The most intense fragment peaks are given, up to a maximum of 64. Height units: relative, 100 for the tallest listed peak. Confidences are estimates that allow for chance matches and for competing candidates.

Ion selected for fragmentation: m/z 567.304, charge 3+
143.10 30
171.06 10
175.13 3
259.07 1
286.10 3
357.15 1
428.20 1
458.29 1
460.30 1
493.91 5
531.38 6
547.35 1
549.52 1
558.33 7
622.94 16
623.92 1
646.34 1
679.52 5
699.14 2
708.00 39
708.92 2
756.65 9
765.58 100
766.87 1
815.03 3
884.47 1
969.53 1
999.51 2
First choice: AVDGLEEALRDAALTR [99%]
Monoisotopic mass: 1698.8901 Da; Share of listed intensity explained: 93%; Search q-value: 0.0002; Measured neutral mass: 1698.890 Da; Residues whose order the peaks leave open: A8-R10, A13-T15
Matched peaks: 175.13 -> y1; 460.30 -> y4; 531.38 -> y5; 646.34 -> y6; 493.91 -> y9 2+; 558.33 -> y10 2+; 622.94 -> y11 2+; 679.52 -> y12 2+; 708.00 -> y13 2+; 765.58 -> y14 2+; 815.03 -> y15 2+; 171.06 -> b2; 286.10 -> b3; 756.65 -> y14-H2O 2+; 143.10 -> a2

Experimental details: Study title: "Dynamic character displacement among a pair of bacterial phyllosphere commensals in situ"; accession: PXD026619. Species listed for the study: Rhizobium sp. Leaf68 and Sphingomonas sp. Leaf257. The peptides result from digestion with trypsin. The spectra come from Orbitrap Fusion, and fragmentation was by HCD. Fragments were measured at unit resolution, so match them within 0.5 m/z.